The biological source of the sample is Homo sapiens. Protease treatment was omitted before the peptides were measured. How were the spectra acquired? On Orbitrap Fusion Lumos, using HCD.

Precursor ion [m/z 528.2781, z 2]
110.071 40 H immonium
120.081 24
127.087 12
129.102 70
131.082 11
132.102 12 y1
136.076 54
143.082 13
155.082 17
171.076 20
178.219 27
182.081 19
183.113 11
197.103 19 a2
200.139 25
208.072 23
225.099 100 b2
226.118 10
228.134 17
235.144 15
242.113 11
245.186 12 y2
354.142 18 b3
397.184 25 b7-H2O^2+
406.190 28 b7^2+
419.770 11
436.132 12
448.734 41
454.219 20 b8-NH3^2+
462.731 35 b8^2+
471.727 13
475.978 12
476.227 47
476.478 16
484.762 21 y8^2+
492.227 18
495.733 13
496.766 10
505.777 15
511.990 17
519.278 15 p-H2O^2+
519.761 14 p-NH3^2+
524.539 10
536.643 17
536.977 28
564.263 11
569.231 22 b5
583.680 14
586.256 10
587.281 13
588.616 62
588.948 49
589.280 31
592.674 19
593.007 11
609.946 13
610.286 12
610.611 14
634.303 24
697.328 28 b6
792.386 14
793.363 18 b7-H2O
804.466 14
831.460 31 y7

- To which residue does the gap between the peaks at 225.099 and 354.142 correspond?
  Observed 129.043, residue mass 129.043, matched to glutamate (E).

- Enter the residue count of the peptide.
  Its length is 9 residues.

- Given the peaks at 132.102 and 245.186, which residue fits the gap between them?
  The residue matching the gap of 113.084 is leucine or isoleucine (L/I), residue mass 113.084.

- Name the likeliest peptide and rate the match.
  - SHENTKNLL 99%

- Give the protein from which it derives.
  Zinc finger protein 280D (ZNF280D, Q6N043), residues 440 to 448.

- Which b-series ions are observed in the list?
  b2, b3, b5, b6, b7 and b8.

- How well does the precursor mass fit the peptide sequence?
  Using the theoretical m/z of 528.2776, one obtains an error of +0.9 ppm.

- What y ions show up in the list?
  y1, y2, y7 and y8.